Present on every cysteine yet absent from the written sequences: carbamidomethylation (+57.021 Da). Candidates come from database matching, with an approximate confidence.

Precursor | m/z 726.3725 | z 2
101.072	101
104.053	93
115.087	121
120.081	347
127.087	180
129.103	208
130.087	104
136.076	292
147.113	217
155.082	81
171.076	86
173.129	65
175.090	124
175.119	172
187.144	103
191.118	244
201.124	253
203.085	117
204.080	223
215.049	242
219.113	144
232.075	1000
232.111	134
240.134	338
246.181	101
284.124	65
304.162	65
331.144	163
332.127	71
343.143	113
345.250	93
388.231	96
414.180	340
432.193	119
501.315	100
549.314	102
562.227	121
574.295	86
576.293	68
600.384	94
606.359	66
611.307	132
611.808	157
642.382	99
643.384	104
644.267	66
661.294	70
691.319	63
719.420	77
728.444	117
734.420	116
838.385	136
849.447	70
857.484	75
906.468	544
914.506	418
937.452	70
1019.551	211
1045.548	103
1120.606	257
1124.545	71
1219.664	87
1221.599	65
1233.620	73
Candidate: AFSTMGEQVINVR
How sure: 0.99
Could also be: none found
Modifications: none; Chemical formula: C62H102N18O20S; Monoisotopic mass: 1450.7238 Da; Share of listed intensity explained: 22%; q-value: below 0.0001; Neutral mass: 1450.730 Da; Order not shown by the fragments: A1-F2, S3-T4, N11-V12
Fragment ions:
101.072	101 <imm. Q>
104.053	93 <imm. M>
115.087	121 <n/a>
120.081	347 <imm. F>
127.087	180 <n/a>
129.103	208 <n/a>
130.087	104 <n/a>
136.076	292 <n/a>
147.113	217 <n/a>
155.082	81 <n/a>
171.076	86 <n/a>
173.129	65 <n/a>
175.090	124 <n/a>
175.119	172 <y1>
187.144	103 <n/a>
191.118	244 <a2>
201.124	253 <n/a>
203.085	117 <n/a>
204.080	223 <n/a>
215.049	242 <n/a>
219.113	144 <b2>
232.075	1000 <n/a>
232.111	134 <n/a>
240.134	338 <n/a>
246.181	101 <n/a>
284.124	65 <n/a>
304.162	65 <n/a>
331.144	163 <n/a>
332.127	71 <n/a>
343.143	113 <n/a>
345.250	93 <n/a>
388.231	96 <y3>
414.180	340 <n/a>
432.193	119 <n/a>
501.315	100 <y4>
549.314	102 <n/a>
562.227	121 <n/a>
574.295	86 <n/a>
576.293	68 <n/a>
600.384	94 <y5>
606.359	66 <n/a>
611.307	132 <n/a>
611.808	157 <n/a>
642.382	99 <n/a>
643.384	104 <n/a>
644.267	66 <n/a>
661.294	70 <n/a>
691.319	63 <n/a>
719.420	77 <n/a>
728.444	117 <y6>
734.420	116 <n/a>
838.385	136 <n/a>
849.447	70 <n/a>
857.484	75 <y7>
906.468	544 <n/a>
914.506	418 <y8>
937.452	70 <n/a>
1019.551	211 <n/a>
1045.548	103 <y9>
1120.606	257 <n/a>
1124.545	71 <n/a>
1219.664	87 <n/a>
1221.599	65 <n/a>
1233.620	73 <y11>
Likely co-fragmented peptide: ACVTIGDQNFVVK/2 at m/z 725.87, with y1 147.11, b2 232.08, y2 246.18, b3 331.14, y3 345.25, b4 432.19, y5 606.36, y6 734.42, y7 849.45, y8 906.47, y9 1019.55, y10 1120.61, y11 1219.66

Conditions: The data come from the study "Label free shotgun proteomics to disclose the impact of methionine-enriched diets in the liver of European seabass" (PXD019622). Sample from Dicentrarchus labrax. Recorded for this sample: material: liver; time: 85 days of feeding. The digesting enzyme was trypsin. Instrument = Q Exactive.